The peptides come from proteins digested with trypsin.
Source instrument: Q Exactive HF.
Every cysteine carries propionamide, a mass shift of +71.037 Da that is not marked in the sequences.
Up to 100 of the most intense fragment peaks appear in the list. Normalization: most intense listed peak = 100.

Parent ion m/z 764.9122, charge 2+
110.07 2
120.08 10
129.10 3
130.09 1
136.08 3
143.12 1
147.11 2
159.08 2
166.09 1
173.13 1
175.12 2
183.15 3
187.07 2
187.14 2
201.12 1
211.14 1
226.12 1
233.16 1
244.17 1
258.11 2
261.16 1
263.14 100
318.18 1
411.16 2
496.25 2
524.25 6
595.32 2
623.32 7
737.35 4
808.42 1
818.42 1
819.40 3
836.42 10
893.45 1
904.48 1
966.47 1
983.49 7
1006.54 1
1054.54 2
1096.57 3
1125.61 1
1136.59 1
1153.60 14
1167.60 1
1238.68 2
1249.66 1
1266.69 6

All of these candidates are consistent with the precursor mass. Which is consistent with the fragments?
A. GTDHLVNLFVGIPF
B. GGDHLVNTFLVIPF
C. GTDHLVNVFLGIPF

GTDHLVNVFLGIPF, option C. Matched b and y ion counts: 10 for A, 5 for B and 12 for C.

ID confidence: firm
Marked peaks: 110.07 -> imm. H | 120.08 -> imm. F | 159.08 -> b2 | 166.09 -> y1 | 183.15 -> internal IP-CO | 211.14 -> internal IP | 233.16 -> internal FL-CO | 261.16 -> internal FL | 263.14 -> y2 | 318.18 -> internal FLG | 411.16 -> b4 | 496.25 -> a5 | 524.25 -> b5 | 595.32 -> a6 | 623.32 -> b6 | 737.35 -> b7 | 808.42 -> a8 | 818.42 -> b8-H2O | 819.40 -> b8-NH3 | 836.42 -> b8 | 966.47 -> b9-NH3 | 983.49 -> b9 | 1096.57 -> b10 | 1125.61 -> a11 | 1153.60 -> b11 | 1238.68 -> y11-NH3 | 1249.66 -> b12-NH3 | 1266.69 -> b12